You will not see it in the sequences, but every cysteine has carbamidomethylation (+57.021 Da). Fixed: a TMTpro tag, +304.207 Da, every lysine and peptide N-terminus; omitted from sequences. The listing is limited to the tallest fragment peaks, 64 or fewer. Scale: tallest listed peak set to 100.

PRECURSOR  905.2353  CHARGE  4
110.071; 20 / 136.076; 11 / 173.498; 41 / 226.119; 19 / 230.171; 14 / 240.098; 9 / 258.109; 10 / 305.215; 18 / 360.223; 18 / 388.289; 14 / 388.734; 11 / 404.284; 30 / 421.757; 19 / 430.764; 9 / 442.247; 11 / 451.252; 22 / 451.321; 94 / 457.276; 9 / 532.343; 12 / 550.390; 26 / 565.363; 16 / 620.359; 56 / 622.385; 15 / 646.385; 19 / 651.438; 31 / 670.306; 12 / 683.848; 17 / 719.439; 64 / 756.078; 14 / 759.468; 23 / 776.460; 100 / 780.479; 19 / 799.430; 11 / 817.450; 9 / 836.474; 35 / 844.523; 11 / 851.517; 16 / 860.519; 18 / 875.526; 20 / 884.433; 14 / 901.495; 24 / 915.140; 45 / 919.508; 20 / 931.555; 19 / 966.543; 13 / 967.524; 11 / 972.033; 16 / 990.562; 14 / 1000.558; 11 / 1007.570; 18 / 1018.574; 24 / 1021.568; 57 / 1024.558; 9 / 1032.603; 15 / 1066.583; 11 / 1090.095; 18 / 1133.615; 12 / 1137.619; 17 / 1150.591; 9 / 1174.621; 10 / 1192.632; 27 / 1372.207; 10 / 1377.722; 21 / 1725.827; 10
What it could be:
1) VSEPTTVPFDVRPGGVVHSFSQDVGPGNK, probability 99%
Modified residues: only the fixed ones
Bonds covered: 16 of 28
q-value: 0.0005
Source protein: Myeloid-derived growth factor (Mydgf, Q9CPT4)
Organism: Mus musculus
Termini: one end was not made by the enzyme
Order not shown by the fragments: S2-E3, P4-T6, P8-D10, V11-V16, F20-Q22
Labelled peaks:
mz,ion
776.46,y5
451.32,y1
719.44,y4
1021.57,b17^2+
620.36,b3
915.14,b23^3+
404.28,b1
1018.57,b7
901.50,b6-H2O
1377.72,b10
919.51,b6
110.07,immonium H
875.53,y6
360.22,y4^2+
1090.10,b18^2+
305.22,cleaved tag
565.36,y2
972.03,b16^2+
622.39,y3
756.08,b19^3+
990.56,y7
1133.62,b19^2+
1000.56,b7-H2O
388.73,y5^2+
1372.21,b23^2+

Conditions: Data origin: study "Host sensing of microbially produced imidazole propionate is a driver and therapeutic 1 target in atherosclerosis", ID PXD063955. Material from Mus musculus was analysed. The proteins had been digested by trypsin. Spectra were acquired by HCD fragmentation; the instrument was Orbitrap Fusion.